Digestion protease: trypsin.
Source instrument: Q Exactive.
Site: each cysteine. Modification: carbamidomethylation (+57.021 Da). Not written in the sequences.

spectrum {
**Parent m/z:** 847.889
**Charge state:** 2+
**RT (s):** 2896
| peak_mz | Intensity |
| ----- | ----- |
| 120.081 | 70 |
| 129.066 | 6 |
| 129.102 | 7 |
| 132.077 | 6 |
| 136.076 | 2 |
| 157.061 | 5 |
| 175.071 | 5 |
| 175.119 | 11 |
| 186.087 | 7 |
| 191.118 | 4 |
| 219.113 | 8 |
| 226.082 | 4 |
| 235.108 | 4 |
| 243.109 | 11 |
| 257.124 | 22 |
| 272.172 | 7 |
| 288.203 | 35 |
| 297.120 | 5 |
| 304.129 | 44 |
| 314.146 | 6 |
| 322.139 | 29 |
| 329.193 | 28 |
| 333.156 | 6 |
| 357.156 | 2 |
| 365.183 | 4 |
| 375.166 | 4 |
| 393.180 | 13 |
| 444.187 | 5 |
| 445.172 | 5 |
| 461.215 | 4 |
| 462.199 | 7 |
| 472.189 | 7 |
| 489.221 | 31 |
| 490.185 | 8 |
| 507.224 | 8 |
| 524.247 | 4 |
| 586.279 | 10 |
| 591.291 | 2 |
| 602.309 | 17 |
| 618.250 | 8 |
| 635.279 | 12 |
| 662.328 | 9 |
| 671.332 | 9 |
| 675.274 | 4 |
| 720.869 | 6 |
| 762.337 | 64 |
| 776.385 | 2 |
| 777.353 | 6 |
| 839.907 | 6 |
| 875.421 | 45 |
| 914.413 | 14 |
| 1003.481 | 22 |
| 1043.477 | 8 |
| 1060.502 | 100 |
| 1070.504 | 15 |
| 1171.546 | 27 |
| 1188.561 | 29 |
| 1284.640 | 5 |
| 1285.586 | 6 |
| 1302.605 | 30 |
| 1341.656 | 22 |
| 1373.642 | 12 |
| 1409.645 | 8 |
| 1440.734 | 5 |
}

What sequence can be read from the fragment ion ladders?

Since the precursor at m/z 847.889 has charge 2+, its neutral mass is 1693.763 Da.

Starting from water plus a proton (19.018), the y series reads from the C-terminus:
y1 175.119: +156.101 = R
y2 272.172: +97.053 = P
y3 329.193: +57.021 = G
y4 489.221: +160.028 = C(+57.02)
y5 602.309: +113.088 = L/I
y6 762.337: +160.028 = C(+57.02)
y7 875.421: +113.084 = L/I
y8 1003.481: +128.060 = Q
y9 1060.502: +57.021 = G
y10 1188.561: +128.059 = Q
y11 1302.605: +114.044 = N
y12 1373.642: +71.037 = A
Step from the last y ion to MH+: 321.13 = a gap that this step does not resolve

From a start of one proton (1.007), the b ions read from the N-terminal end:
b2 175.071: +174.064 = tentatively S + S
b3 322.139: +147.068 = F
b4 393.180: +71.041 = A
b5 507.224: +114.044 = N
b6 635.279: +128.055 = Q

Reading, N- to C-terminus: [174.064]FANQGQLCLCGPR (unresolved stretches are given as masses). L stands for leucine or isoleucine, which have the same mass.

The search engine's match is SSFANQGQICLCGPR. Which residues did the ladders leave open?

174.064: SS, 174.064 by calculation
Total: 1693.766 Da calculated, 1693.763 Da from the precursor.

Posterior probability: 99%
Fragment annotation:
120.08 imm. F
157.06 b2-H2O
175.07 b2
175.12 y1
186.09 internal AN
191.12 internal FA-CO
219.11 internal FA
235.11 internal SF
243.11 internal NQ
272.17 y2
304.13 b3-H2O
314.15 internal ANQ
322.14 b3
329.19 y3
333.16 internal FAN
365.18 a4
375.17 b4-H2O
393.18 b4
461.22 internal FANQ
489.22 y4
507.22 b5
586.28 y10-NH3++
602.31 y5
618.25 b6-NH3
635.28 b6
675.27 b7-NH3
762.34 y6
875.42 y7
1003.48 y8
1043.48 y9-NH3
1060.50 y9
1171.55 y10-NH3
1188.56 y10
1285.59 y11-NH3
1302.61 y11
1373.64 y12